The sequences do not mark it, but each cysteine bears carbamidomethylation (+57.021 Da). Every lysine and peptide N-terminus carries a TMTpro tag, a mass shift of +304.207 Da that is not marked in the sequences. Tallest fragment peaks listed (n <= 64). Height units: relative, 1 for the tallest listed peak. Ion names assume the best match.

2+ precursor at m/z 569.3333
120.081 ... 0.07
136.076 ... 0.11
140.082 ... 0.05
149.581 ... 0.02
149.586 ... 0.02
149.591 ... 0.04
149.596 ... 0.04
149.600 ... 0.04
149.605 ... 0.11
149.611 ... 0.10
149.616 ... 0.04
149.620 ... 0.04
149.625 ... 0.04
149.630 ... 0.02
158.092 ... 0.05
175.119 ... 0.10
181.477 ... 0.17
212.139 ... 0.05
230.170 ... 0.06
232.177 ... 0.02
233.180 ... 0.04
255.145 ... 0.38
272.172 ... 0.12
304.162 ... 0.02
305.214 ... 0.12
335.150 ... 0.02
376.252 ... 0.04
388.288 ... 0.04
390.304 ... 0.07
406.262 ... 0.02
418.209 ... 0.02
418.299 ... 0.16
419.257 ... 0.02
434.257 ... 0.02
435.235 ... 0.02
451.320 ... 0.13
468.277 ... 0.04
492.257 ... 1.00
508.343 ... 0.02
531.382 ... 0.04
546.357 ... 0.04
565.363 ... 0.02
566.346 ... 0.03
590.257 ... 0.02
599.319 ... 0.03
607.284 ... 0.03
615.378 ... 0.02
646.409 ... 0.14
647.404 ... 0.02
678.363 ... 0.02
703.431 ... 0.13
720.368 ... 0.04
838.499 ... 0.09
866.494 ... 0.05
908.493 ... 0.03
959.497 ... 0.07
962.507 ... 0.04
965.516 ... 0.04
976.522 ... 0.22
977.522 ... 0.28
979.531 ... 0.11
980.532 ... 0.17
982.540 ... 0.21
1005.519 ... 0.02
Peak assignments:
175.119	y1 +R
272.172	y2 +P
435.235	y3 +Y
492.257	y4 +G
607.284	y5 +D
720.368	y6 +L
418.299	b1 +L
531.382	b2 +L
646.409	b3 +D
703.431	b4 +G
866.494	b5 +Y
158.092	y1-NH3
255.145	y2-NH3
418.209	y3-NH3
590.257	y5-NH3
390.304	a1
838.499	a5
136.076	Imm-Y
305.214	intact tag
Candidates, best first:
1. LLDGYPR (prob. 70%)
2. LDLGYPR (prob. 5%)
3. other (prob. 25%)
Measured neutral mass: 1136.652 Da

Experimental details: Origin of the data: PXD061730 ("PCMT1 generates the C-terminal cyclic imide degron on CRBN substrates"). The study's record names Homo sapiens and Mus musculus. Conditions of this sample: run type: fraction series; material: hippocampus; tmt channels: wild type and Crbn knockout mice (4 each); fraction: 10. The peptides result from digestion with trypsin. Precursors were fragmented using HCD; instrument: Orbitrap Eclipse.